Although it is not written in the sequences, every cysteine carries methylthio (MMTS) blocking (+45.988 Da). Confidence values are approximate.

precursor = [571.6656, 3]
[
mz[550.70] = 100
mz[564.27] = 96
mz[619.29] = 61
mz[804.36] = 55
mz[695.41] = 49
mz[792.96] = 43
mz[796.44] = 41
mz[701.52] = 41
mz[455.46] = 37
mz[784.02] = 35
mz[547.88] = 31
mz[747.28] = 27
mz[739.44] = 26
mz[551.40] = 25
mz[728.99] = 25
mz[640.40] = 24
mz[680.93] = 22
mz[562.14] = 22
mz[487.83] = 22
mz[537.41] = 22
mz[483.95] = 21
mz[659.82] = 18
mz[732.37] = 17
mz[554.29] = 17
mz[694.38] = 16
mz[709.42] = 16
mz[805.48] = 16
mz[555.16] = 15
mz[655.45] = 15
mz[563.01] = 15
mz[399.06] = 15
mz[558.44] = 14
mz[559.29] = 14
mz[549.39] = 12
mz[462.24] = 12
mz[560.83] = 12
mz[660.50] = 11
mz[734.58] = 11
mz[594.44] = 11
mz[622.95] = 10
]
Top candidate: KADILVVGIGQPEFVK
Certainty: 90%
Other possibilities: none
Chemical formula: C80H133N19O22
Monoisotopic mass: 1711.9873 Da
Mass error: -7.2 ppm
Explained intensity: 43%
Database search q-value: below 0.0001
Precursor neutral mass: 1711.975 Da
Order not fixed by the main ion series: A2-V6, P12-F14
Interpreted peaks:
[
mz[550.70] = 100 "unassigned"
mz[564.27] = 96 "unassigned"
mz[619.29] = 61 "y5"
mz[804.36] = 55 "y7"
mz[695.41] = 49 "unassigned"
mz[792.96] = 43 "y15²⁺"
mz[796.44] = 41 "b8"
mz[701.52] = 41 "unassigned"
mz[455.46] = 37 "b9²⁺"
mz[784.02] = 35 "b15²⁺"
mz[547.88] = 31 "b11²⁺"
mz[747.28] = 27 "y6"
mz[739.44] = 26 "b7"
mz[551.40] = 25 "unassigned"
mz[728.99] = 25 "unassigned"
mz[640.40] = 24 "b6"
mz[680.93] = 22 "unassigned"
mz[562.14] = 22 "unassigned"
mz[487.83] = 22 "y9²⁺"
mz[537.41] = 22 "y10²⁺"
mz[483.95] = 21 "b10²⁺"
mz[659.82] = 18 "unassigned"
mz[732.37] = 17 "unassigned"
mz[554.29] = 17 "unassigned"
mz[694.38] = 16 "unassigned"
mz[709.42] = 16 "unassigned"
mz[805.48] = 16 "y7 13C"
mz[555.16] = 15 "unassigned"
mz[655.45] = 15 "unassigned"
mz[563.01] = 15 "unassigned"
mz[399.06] = 15 "unassigned"
mz[558.44] = 14 "unassigned"
mz[559.29] = 14 "unassigned"
mz[549.39] = 12 "unassigned"
mz[462.24] = 12 "unassigned"
mz[560.83] = 12 "unassigned"
mz[660.50] = 11 "unassigned"
mz[734.58] = 11 "b14²⁺"
mz[594.44] = 11 "unassigned"
mz[622.95] = 10 "unassigned"
]

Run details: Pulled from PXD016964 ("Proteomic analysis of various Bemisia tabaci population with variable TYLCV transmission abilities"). Biological source: Bemisia tabaci. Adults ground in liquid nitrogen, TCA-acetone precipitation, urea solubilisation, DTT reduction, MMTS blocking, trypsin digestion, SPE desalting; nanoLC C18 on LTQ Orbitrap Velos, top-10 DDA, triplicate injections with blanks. Digest: trypsin. Acquisition was done on LTQ Orbitrap Velos. Fragment tolerance: 0.5 m/z.